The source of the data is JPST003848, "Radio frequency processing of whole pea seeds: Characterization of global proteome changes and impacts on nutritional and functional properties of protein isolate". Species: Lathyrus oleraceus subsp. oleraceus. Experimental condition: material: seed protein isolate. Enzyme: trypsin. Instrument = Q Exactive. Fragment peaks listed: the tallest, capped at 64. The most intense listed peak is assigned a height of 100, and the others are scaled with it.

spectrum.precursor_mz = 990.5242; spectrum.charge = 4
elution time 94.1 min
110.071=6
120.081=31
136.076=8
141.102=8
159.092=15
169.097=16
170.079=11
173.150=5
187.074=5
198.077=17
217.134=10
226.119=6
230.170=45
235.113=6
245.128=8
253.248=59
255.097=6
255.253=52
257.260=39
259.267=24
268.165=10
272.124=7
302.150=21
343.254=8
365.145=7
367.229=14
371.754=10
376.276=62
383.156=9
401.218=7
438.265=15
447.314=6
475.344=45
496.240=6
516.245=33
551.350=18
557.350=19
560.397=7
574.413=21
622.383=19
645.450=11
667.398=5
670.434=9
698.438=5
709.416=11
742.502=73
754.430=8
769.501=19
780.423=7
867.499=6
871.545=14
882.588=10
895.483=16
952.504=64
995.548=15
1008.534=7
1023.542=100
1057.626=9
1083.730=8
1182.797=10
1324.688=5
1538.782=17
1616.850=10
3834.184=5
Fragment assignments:
* 110.071 = imm(H)
* 120.081 = imm(F)
* 141.102 = internal AP-CO
* 159.092 = imm(W)
* 169.097 = internal AP
* 217.134 = internal PF-CO
* 226.119 = internal GAP
* 230.170 = intact tag
* 245.128 = internal PF
* 268.165 = internal PAV
* 272.124 = internal GVD
* 302.150 = internal PFG
* 367.229 = b1
* 371.754 = y5^2+
* 376.276 = y1
* 401.218 = internal PFGV
* 438.265 = b2
* 475.344 = y2
* 516.245 = internal PFGVD
* 551.350 = b3
* 574.413 = y3
* 622.383 = b4
* 645.450 = y4
* 709.416 = b5
* 742.502 = y5
* 871.545 = y6
* 895.483 = b7
* 952.504 = b8
* 995.548 = a9
* 1023.542 = b9
* 1057.626 = y7
* 1324.688 = b12
* 1538.782 = b14
Best match: [+229.1629]-HALASGEGAPFGVDIATGGIADSFANFVWEPAVVK[+229.1629], probability 0.99
Modifications: a TMT 6/10/11-plex tag on the N-terminus and a TMT 6/10/11-plex tag on K35
Formula: C177[13C]8H278N42[15N]2O52
Calculated monoisotopic mass: 3958.0671 Da
Bond coverage: 17 of 34
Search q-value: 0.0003
Taxon: Pisum sativum
Observed mass: 3958.068 Da
Residues the ladder does not order: G6-E7, P10-G12, V13-D14, I15-V28